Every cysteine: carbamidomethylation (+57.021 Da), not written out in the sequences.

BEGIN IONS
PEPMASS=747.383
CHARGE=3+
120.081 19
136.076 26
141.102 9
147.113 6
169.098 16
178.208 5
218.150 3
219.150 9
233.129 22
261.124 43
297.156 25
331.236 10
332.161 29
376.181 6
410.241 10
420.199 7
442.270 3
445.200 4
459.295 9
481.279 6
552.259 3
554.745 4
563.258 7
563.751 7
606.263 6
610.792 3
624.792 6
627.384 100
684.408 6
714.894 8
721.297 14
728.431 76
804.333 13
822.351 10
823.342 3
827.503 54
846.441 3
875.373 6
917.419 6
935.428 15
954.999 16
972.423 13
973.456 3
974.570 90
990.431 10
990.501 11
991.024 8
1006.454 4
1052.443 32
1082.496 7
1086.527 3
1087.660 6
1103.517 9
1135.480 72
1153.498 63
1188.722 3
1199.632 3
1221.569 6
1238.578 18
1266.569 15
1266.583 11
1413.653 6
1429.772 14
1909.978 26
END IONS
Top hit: YPAPAGGHADDTIFVTPAQLAK
Certainty: 0.99
Formula: C102H154N26O31
Monoisotopic mass: 2239.1273 Da
Matched intensity: 75%
Bonds covered: 13 of 21
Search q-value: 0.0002
Measured neutral mass: 2239.127 Da
Order taken from the database: Y1-P2, P4-H8, A9-D11, P17-A18
Fragment matches: 147.113 is y1, 218.150 is y2, 331.236 is y3, 459.295 is y4, 627.384 is y6, 728.431 is y7, 827.503 is y8, 974.570 is y9, 1087.660 is y10, 954.999 is y19²⁺, 261.124 is b2, 332.161 is b3, 376.181 is b8²⁺, 1052.443 is b11, 1153.498 is b12, 1266.569 is b13, 1413.653 is b14, 442.270 is y4-NH3, 1135.480 is b12-H2O, 624.792 is b13-H2O²⁺, 233.129 is a2, 1238.578 is a13, 141.102 is int(PA-CO), 169.098 is int(PA), 297.156 is int(PAQ), 410.241 is int(PAQL), 420.199 is int(PAGGH), 481.279 is int(PAQLA), 120.081 is immonium F, 136.076 is immonium Y

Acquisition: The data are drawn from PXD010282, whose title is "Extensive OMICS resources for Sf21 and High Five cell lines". The study's record names Spodoptera frugiperda and Trichoplusia ni. Recorded for this sample: strain: High Five; material: cells; extract: tryptic peptides, high pH reversed-phase prefractionated; method: MaxQuant Andromeda peak list, HCD FTMS. Digested with trypsin. Charge deconvolution was applied to those fragments whose charge was readable.